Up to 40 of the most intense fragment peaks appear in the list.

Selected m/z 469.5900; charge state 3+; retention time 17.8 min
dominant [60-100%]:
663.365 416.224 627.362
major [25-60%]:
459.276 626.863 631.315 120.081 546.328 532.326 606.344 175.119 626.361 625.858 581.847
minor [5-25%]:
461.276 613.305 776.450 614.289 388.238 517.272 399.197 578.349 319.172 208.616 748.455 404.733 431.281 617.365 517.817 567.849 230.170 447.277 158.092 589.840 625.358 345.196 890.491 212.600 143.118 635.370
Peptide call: [TMT6plex]-GTAFGLNTPGSR
Certainty: 0.99
Mods: a TMT 6/10/11-plex tag on the N-terminus
Elemental formula: C58[13C]4H100N17[15N]O19
Protein: coproporphyrinogen oxidase (CTHT_0005000, G0RY10)
Protein positions: 286-297
Stretches of unproven order: G1-T2, G10-S11
Peaks accounted for: 175.119 y1 +R; 319.172 y3 +GS; 416.224 y4 +P; 208.616 y4++; 517.272 y5 +T; 631.315 y6 +N; 388.238 b2 +[TMT6plex]-GT; 459.276 b3 +A; 606.344 b4 +F; 663.365 b5 +G; 776.450 b6 +L; 890.491 b7 +N; 158.092 y1-NH3; 399.197 y4-NH3; 613.305 y6-H2O; 614.289 y6-NH3; 431.281 a3; 578.349 a4; 635.370 a5; 748.455 a6; 120.081 F immonium; 230.170 tag ion

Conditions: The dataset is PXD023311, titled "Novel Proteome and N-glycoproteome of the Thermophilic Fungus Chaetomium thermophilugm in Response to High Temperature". Species of origin: Thermochaetoides thermophila. The sample: strain: CGMCC 3.17990; material: mycelium; medium: CCM medium; time: 3 days growth; temperature: 30, 50 and 55 °C mixed in one TMT set; fraction: 7. Enzymatic digestion was performed using trypsin. The mass spectrometer used was Q Exactive Plus, with HCD as the fragmentation method.